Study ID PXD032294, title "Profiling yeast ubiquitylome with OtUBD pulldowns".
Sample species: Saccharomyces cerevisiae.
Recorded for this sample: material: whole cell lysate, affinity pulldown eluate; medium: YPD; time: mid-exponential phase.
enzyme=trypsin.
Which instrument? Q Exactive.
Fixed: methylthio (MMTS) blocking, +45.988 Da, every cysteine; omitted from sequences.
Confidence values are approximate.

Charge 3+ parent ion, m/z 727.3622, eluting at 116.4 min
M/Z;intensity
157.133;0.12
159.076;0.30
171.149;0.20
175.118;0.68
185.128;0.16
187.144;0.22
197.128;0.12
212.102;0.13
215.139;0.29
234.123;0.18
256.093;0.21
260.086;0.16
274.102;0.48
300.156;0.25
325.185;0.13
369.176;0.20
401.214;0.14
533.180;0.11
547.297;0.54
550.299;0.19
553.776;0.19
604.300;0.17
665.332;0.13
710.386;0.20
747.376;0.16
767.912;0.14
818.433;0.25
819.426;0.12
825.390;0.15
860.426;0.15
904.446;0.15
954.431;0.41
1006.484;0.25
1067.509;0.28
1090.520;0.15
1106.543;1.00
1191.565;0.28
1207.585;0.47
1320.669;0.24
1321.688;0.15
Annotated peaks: [(1106.543, "y9+"), (175.118, "y1+"), (274.102, "b3+"), (1207.585, "y10+"), (159.076, "b2+"), (215.139, "int IT"), (1320.669, "y11+"), (187.144, "int IT-CO"), (256.093, "b3-H2O+"), (550.299, "y4+"), (553.776, "y9++"), (604.300, "y10++"), (260.086, "int GDS"), (904.446, "y7-H2O+"), (767.912, "y13++"), (665.332, "y5+"), (197.128, "int IT-H2O"), (533.180, "b6+")]
Ranking:
#1 TGDSGDITLLTPSEKDFVER (0.99)
PTMs: none
Molecular formula: C93H150N24O36
Monoisotopic mass: 2179.0645 Da
Matched intensity: 53%
Bond coverage: 10 of 19
Species: Saccharomyces cerevisiae
Measured neutral mass: 2179.065 Da